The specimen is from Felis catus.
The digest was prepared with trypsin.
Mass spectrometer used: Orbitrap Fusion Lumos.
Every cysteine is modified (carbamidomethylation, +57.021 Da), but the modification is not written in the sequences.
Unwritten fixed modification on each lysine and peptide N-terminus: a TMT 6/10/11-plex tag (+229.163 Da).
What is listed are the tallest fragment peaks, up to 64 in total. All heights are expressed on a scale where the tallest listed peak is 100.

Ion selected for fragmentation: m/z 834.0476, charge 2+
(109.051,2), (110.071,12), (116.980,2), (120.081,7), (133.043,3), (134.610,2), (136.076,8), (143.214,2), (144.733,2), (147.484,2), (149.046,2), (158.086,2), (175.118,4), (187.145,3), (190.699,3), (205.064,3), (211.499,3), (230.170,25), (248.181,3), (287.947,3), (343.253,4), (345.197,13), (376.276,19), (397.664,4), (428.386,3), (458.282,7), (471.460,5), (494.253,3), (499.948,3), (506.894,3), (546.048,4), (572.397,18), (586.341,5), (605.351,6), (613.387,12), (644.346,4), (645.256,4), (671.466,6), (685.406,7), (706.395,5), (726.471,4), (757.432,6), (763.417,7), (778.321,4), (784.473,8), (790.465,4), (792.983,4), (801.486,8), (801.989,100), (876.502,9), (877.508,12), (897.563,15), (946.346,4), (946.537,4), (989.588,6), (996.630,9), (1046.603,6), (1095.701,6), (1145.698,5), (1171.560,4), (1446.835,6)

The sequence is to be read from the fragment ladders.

Since the precursor at m/z 834.0476 has charge 2+, its neutral mass is 1666.081 Da.

y series, read from the C-terminus, beginning at water plus a proton (19.018):
y1 376.276: +357.258 = K(+229.16)
y3 572.397: +196.121 = possibly P + V (order not shown)
y4 671.466: +99.069 = V
From: last y ion; to: whole peptide (MH+); difference: 995.62 = a stretch that the mass alone does not identify

Series: b; read from: N-terminus; start: a proton (1.007):
b1 343.253: +342.246 = L/I with the terminal +229.16
b3 586.341: +243.088 = possibly D + Q, or E + N, or G + W (order not shown)
b4 685.406: +99.065 = V
b5 784.473: +99.067 = V
b6 897.563: +113.090 = L/I
b7 996.630: +99.067 = V
b8 1095.701: +99.071 = V
Mass difference, last b ion to MH+ minus H2O: 553.38 = a stretch that the mass alone does not identify

Result: L{243.088}VVLVV{196.121}K, incomplete where a mass is shown. L = Leu or Ile.

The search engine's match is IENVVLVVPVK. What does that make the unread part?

243.088: EN, 243.086 by calculation
196.121: PV, 196.121 by calculation
Whole peptide: calculated 1666.080 Da, measured 1666.081.

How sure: almost certain
Ion assignments:
m/z 230.170: whole tag
m/z 343.253: b1
m/z 376.276: y1
m/z 572.397: y3
m/z 586.341: b3
m/z 671.466: y4
m/z 685.406: b4
m/z 784.473: b5
m/z 897.563: b6
m/z 996.630: b7
m/z 1095.701: b8